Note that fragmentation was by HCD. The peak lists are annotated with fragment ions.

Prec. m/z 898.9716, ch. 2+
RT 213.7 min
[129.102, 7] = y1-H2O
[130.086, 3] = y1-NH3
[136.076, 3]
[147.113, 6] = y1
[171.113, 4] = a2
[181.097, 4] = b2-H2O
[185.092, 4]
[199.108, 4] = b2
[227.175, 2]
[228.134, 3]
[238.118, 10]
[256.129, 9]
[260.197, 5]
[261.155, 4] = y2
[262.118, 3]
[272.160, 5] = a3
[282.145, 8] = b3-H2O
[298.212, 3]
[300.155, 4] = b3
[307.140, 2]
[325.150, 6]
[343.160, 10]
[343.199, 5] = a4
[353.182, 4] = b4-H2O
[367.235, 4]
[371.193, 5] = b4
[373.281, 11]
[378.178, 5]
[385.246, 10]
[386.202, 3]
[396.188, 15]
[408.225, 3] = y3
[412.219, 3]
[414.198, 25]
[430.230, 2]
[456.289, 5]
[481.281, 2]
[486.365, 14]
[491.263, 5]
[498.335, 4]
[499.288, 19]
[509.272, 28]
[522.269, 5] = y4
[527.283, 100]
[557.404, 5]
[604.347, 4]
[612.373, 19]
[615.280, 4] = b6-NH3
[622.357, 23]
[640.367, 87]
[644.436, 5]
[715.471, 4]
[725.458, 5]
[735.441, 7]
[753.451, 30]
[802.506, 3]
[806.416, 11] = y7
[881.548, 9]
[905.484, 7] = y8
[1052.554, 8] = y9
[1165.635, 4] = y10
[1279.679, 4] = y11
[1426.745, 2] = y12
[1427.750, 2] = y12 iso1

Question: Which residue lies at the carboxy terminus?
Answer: Residue: lysine (K).

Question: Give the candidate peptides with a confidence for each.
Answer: PTTAFNLFVGNLNFNK - 0.99